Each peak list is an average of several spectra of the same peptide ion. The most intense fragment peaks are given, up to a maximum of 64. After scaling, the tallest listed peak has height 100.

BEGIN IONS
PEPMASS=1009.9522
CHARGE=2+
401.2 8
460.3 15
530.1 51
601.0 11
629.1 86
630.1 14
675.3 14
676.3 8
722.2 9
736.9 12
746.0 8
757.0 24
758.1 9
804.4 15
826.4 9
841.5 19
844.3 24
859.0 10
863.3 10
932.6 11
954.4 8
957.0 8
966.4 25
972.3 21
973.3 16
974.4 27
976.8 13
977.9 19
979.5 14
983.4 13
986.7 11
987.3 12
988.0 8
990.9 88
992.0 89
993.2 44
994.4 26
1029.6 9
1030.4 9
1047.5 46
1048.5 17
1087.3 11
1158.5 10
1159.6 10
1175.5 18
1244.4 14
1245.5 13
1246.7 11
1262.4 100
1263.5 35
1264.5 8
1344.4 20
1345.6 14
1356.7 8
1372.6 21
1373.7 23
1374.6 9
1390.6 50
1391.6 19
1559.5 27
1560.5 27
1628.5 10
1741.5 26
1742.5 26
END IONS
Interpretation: C[+39.9949]EQEVQSQDQENTSILK
Confidence: 99%
Bond coverage: 10 of 16; Source protein: Leucine-rich repeat flightless-interacting protein 1 (Lrrfip1, Q66HF9); Location: 311-327
Peak assignments:
- 401.2: b3+
- 460.3: y4+
- 530.1: b4+
- 629.1: b5+
- 630.1: b5+ 13C
- 675.3: y6+
- 804.4: y7+
- 844.3: b7+
- 972.3: b8+
- 973.3: b8+ 13C
- 1047.5: y9+
- 1048.5: y9+ 13C
- 1087.3: b9+
- 1158.5: y10-NH3+
- 1175.5: y10+
- 1262.4: y11+
- 1263.5: y11+ 13C
- 1344.4: b11+
- 1345.6: b11+ 13C
- 1372.6: y12-H2O+
- 1390.6: y12+
- 1391.6: y12+ 13C
- 1559.5: b13+
- 1560.5: b13+ 13C
- 1628.5: b14-H2O+

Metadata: This sample is of Rattus norvegicus origin. How were the ions fragmented? By CID. MS2 resolution: low (0.5 m/z tolerance).